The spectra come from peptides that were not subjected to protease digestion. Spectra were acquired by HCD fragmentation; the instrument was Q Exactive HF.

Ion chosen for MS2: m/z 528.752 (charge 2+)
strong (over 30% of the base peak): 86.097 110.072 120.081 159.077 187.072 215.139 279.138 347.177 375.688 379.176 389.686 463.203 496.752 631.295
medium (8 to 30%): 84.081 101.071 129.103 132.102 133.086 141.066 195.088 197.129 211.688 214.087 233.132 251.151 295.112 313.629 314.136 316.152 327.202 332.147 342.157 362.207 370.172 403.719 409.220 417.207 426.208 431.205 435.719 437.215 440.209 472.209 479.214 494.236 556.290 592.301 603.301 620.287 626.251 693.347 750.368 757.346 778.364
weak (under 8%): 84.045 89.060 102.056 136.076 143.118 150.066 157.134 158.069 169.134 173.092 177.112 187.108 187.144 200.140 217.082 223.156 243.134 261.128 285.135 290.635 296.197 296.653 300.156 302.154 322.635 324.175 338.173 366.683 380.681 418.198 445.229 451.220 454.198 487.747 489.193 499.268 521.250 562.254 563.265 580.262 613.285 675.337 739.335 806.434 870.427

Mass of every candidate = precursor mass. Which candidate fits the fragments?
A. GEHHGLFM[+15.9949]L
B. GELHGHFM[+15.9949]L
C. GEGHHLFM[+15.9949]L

B, i.e. GELHGHFM[+15.9949]L.

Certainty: very strong
Matched peaks:
- 132.10: y1
- 279.14: y2
- 426.21: y3
- 563.27: y4
- 620.29: y5
- 757.35: y6
- 379.18: y6²⁺
- 870.43: y7
- 435.72: y7²⁺
- 187.07: b2
- 300.16: b3
- 437.22: b4
- 494.24: b5
- 631.30: b6
- 316.15: b6²⁺
- 778.36: b7
- 389.69: b7²⁺
- 463.20: b8²⁺
- 215.14: y2-CH4SO
- 261.13: y2-H2O
- 362.21: y3-CH4SO
- 499.27: y4-CH4SO
- 556.29: y5-CH4SO
- 693.35: y6-CH4SO
- 347.18: y6-CH4SO²⁺
- 806.43: y7-CH4SO
- 403.72: y7-CH4SO²⁺
- 613.29: b6-H2O
- 380.68: b7-H2O²⁺
- 454.20: b8-H2O²⁺
- 159.08: a2
- 409.22: a4
- 603.30: a6
- 750.37: a7
- 496.75: precursor-CH4SO²⁺
- 195.09: int. HG
- 223.16: int. LH-CO
- 243.13: int. EL
- 251.15: int. LH
- 285.14: int. HF
- 295.11: int. FM[+15.9949]
- 332.15: int. HGH
- 342.16: int. GHF
- 445.23: int. LHGH
- 479.21: int. HGHF
- 489.19: int. GHFM[+15.9949]
- 84.05: E-H2O immonium
- 86.10: L/I immonium
- 102.06: E immonium
- 110.07: H immonium
- 120.08: F immonium